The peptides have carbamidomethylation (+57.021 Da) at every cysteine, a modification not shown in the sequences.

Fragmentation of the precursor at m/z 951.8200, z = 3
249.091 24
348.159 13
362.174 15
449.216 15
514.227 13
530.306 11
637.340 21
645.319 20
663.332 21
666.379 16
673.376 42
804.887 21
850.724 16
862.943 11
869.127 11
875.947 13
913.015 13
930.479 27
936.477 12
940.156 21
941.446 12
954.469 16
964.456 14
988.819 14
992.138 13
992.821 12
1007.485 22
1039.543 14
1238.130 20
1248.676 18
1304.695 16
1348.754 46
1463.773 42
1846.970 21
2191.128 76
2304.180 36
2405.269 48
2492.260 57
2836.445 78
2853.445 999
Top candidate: TM(+15.99)LSTLNETGEVVDPHTAVGLAAAQGVR, probability 90%
Modifications: oxidation on M2 | Chemical formula: C120H201N35O43S | Monoisotopic mass: 2852.4338 Da | Mass error: +1.5 ppm | Explained intensity: 72% | Protein match: Threonine synthase (CCNA_03510, A0A0H3CCG0) | Position in protein: 371-398 | Taxon: Caulobacter vibrioides | Order not fixed by the main ion series: T1-M2, N7-T9, G10-A23, A24-R28
Assignments:
prec 2853.445
y22 2191.128
y25 2492.260
y24 2405.269
y23 2304.180
b2 249.091
b9 1007.485
y19 1846.970
b6 663.332
b6-H2O 645.319
y25-NH3^2 1238.130
b3 362.174
y26^3 869.127
y5 530.306

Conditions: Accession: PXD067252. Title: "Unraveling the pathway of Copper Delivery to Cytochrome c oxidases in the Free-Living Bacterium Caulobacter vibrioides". Species of origin: Caulobacter vibrioides NA1000. Conditions of this sample: strain: NA1000; material: whole cells. Digestion of the proteins employed trypsin. Which instrument? timsTOF Pro.